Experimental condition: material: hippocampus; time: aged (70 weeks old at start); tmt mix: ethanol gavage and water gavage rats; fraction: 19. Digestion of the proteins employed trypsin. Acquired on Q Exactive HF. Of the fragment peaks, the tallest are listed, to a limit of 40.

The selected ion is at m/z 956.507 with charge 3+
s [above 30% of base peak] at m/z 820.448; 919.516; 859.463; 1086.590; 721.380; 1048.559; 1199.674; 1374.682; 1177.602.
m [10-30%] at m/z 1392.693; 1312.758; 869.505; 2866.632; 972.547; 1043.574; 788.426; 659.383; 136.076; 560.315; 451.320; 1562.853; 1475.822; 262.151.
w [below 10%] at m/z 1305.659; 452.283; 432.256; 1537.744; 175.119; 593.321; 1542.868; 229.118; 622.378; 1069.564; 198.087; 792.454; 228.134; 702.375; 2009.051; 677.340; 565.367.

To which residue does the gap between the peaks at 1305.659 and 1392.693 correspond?
Between the peaks lies a gap of 87.034, matching serine (S), for which the residue mass is 87.032.

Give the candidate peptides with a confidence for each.
(tmtpro)-SNSQVVEEQSYLLNIAEVQAVSR - 99%

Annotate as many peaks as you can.
y1 175.119
y2 262.151
y4 432.256
y5 560.315
y6 659.383
y7 788.426
y8 859.463
y9 972.547
y10 1086.590
y11 1199.674
y12 1312.758
y13 1475.822
y14 1562.853
b3 593.321
b4 721.380
b5 820.448
b6 919.516
b7 1048.559
b8 1177.602
b9 1305.659
b10 1392.693
b15 2009.051
y10-NH3 1069.564
b10-H2O 1374.682
b11-H2O 1537.744
a5 792.454
internal QV 228.134
internal VE 229.118
Y immonium 136.076

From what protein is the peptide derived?
E3 ubiquitin-protein ligase TRIM32 (Trim32, Q66H79), residues 217 to 239.